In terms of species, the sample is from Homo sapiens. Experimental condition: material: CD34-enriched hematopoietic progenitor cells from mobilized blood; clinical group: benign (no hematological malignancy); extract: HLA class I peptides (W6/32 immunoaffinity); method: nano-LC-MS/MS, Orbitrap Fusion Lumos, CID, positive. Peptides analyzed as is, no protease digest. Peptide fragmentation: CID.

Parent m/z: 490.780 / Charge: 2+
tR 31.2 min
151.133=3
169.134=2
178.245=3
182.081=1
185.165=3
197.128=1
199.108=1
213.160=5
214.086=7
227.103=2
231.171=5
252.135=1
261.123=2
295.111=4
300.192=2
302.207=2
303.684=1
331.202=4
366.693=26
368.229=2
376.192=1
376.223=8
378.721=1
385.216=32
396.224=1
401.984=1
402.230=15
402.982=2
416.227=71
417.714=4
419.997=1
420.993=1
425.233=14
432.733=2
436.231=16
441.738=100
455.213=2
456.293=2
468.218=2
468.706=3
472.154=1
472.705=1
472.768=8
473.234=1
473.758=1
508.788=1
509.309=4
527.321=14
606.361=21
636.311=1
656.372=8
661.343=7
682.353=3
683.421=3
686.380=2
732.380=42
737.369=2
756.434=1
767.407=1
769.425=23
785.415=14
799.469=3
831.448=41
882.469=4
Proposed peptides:
1. EPARPQAVL (prob. 99%)
Molecular formula: C43H73N13O13
Cleavages seen: 6 of 8
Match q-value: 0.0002
Protein: Transcription factor IIIB 90 kDa subunit (BRF1, Q92994)
Species: Homo sapiens
Fragment ions:
231.171 → y2
302.207 → y3
527.321 → y5
683.421 → y6
227.103 → b2
425.233 → b8^2
213.160 → y2-18
436.231 → b4-18
661.343 → b6-18
732.380 → b7-18
366.693 → b7-18^2
831.448 → b8-18
416.227 → b8-18^2
199.108 → a2
396.224 → internal PQAV
Probably mixed in: VPEEARPAL (2+), giving b2 197.128, y3 300.192, b4 455.213, y4 456.293, y6 656.372, b6 682.353, y7 785.415, y8 882.469